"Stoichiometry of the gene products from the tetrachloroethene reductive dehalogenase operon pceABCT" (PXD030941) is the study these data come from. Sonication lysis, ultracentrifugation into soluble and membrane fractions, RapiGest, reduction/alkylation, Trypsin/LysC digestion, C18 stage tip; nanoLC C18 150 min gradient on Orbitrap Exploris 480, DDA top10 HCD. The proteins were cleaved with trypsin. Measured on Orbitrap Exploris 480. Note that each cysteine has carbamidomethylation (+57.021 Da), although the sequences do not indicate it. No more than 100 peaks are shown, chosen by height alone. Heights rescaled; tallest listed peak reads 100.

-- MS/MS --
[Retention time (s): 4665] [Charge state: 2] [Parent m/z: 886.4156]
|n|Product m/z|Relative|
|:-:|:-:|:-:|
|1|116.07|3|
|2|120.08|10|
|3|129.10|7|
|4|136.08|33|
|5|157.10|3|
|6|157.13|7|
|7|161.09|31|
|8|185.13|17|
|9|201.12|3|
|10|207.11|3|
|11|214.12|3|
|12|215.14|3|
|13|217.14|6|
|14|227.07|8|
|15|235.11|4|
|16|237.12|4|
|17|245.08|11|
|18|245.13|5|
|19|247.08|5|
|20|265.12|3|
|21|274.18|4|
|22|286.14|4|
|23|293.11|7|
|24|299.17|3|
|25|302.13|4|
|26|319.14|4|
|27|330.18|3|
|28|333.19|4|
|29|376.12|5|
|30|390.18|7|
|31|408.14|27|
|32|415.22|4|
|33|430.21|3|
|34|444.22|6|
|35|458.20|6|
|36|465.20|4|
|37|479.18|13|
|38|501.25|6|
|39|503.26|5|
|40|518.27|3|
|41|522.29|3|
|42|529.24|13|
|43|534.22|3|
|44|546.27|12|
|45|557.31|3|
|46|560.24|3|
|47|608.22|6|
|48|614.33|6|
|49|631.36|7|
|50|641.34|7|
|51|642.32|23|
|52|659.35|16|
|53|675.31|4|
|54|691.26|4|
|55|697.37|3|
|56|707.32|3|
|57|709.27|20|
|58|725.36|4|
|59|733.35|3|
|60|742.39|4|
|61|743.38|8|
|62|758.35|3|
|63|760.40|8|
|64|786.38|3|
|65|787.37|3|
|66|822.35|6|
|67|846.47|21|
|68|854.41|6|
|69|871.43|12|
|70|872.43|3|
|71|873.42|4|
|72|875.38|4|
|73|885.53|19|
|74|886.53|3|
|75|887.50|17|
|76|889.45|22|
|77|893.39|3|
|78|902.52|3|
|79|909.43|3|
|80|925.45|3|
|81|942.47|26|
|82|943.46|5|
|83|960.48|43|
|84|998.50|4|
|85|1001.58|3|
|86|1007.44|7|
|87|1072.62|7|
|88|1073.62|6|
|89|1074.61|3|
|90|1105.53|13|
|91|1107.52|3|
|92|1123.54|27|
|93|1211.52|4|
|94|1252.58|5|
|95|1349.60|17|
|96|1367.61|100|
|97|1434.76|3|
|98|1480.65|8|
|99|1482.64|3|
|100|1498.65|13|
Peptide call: GVGFNALTEAYEDMIAA (prob. 99%)
Modified residues: none
Monoisotopic mass: 1770.8135 Da
Bond coverage: 12 of 16
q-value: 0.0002
Observed mass: 1770.817 Da
Termini: one end was not made by the enzyme
Labelled peaks: 120.08: F immonium; 129.10: a2; 136.08: Y immonium; 157.10: b2; 157.13: AL-CO internal; 161.09: y2; 185.13: AL internal; 207.11: AY-CO internal; 214.12: b3; 215.14: LT internal; 217.14: MI-CO internal; 227.07: ED-H2O internal; 235.11: AY internal; 245.08: ED internal; 245.13: MI internal; 247.08: DM internal; 265.12: YE-CO internal; 274.18: y3; 293.11: YE internal; 299.17: NAL internal; 302.13: TEA internal; 319.14: GFN internal; 376.12: EDM internal; 390.18: GFNA internal; 408.14: YED internal; 415.22: ALTE internal; 458.20: b5-NH3; 465.20: TEAY internal; 479.18: AYED internal; 518.27: a6; 529.24: b6-NH3; 546.27: b6; 631.36: a7; 641.34: b7-H2O; 642.32: b7-NH3; 659.35: b7; 742.39: b8-H2O; 743.38: b8-NH3; 760.40: b8; 871.43: b9-H2O; 872.43: b9-H2O 13C; 889.45: b9; 942.47: b10-H2O; 943.46: b10-H2O 13C; 960.48: b10; 1105.53: b11-H2O; 1123.54: b11; 1252.58: b12; 1349.60: b13-H2O; 1367.61: b13; 1480.65: b14-H2O; 1498.65: b14